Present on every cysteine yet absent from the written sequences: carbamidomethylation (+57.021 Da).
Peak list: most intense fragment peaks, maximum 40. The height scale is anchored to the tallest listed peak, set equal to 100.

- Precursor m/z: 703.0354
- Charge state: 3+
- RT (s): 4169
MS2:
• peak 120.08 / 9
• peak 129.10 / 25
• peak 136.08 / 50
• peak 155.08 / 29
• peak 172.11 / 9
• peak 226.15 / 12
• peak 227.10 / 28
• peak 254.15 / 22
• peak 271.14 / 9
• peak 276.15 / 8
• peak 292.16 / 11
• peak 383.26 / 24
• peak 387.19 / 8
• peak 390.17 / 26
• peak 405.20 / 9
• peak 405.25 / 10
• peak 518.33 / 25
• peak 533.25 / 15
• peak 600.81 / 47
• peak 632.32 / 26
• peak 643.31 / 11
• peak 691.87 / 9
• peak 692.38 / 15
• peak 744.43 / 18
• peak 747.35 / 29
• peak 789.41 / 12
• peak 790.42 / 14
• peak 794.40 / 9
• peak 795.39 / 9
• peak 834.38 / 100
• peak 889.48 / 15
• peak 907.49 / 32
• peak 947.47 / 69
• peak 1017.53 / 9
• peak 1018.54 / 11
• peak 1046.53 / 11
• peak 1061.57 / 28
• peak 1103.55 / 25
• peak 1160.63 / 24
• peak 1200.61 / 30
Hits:
#1 YKLLPEYPGVLSDVQEEK (confident, 99%)
Modifications: none
Calculated mass: 2106.0885 Da
Error: -2.0 ppm
Share of listed intensity explained: 83%
Bonds covered: 14 of 17
Protein: Dihydrofolate reductase (DHFR, P00374)
Protein positions: 157-174
Stretches of unproven order: Y1-K2, P5-E6, E17-K18
Annotated peaks:
* 129.10 = y1-H2O
* 136.08 = imm Y
* 155.08 = internal PG
* 227.10 = internal PE
* 254.15 = internal PGV
* 276.15 = y2
* 292.16 = b2
* 387.19 = y3-H2O
* 390.17 = internal PEY
* 405.20 = y3
* 405.25 = b3
* 518.33 = b4
* 533.25 = y4
* 600.81 = y11++
* 632.32 = y5
* 643.31 = internal PEYPGV
* 744.43 = b6
* 747.35 = y6
* 834.38 = y7
* 889.48 = b7-H2O
* 907.49 = b7
* 947.47 = y8
* 1046.53 = y9
* 1061.57 = b9
* 1103.55 = y10
* 1160.63 = b10
* 1200.61 = y11

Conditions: Sampled organism(s): Homo sapiens. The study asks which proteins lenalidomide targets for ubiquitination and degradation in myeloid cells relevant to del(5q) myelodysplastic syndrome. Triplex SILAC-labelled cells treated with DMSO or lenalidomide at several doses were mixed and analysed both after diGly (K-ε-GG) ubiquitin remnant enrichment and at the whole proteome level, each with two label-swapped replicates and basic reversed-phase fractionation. Digestion of the proteins employed trypsin. Acquired with HCD fragmentation.